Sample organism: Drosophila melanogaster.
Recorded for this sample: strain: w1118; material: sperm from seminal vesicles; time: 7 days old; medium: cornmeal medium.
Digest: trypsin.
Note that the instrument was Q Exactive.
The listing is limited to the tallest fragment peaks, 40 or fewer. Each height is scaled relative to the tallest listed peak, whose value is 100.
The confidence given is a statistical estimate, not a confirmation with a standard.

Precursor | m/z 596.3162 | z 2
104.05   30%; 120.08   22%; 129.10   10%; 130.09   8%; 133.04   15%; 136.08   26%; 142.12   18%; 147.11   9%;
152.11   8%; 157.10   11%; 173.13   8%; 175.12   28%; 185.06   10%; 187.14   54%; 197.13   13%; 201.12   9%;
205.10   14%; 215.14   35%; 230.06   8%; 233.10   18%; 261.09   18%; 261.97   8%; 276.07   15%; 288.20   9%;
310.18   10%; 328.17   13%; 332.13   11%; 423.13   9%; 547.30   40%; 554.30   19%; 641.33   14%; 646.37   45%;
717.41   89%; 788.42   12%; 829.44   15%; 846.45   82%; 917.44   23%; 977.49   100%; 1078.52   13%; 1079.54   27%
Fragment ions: [(175.12, "y1+"), (288.20, "y2+"), (547.30, "y4+"), (646.37, "y5+"), (717.41, "y6+"), (846.45, "y7+"), (977.49, "y8+"), (215.14, "b2+"), (197.13, "b2-H2O+"), (328.17, "b3-H2O+"), (187.14, "a2+"), (205.10, "internal TM-CO"), (233.10, "internal TM"), (261.09, "internal ME"), (332.13, "internal MEA"), (104.05, "imm. M"), (133.04, "imm. C(cam)")]
Candidate: LTMEAVC(cam)VIR (0.99)
Precursor error: +2.3 ppm
Bonds covered: 7 of 9
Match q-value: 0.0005
Protein match: Dynein, axonemal, heavy chain 3, isoform D (Dnah3, Q9VZ77)
Location: 3049-3058
Species: Drosophila melanogaster
Probably mixed in: C(cam)DFESPFYK/2 at m/z 596.75, with y1+ 147.11, b2+ 276.07, y2+ 310.18, b3+ 423.13, y4+ 554.30, y5+ 641.33, y7+ 917.44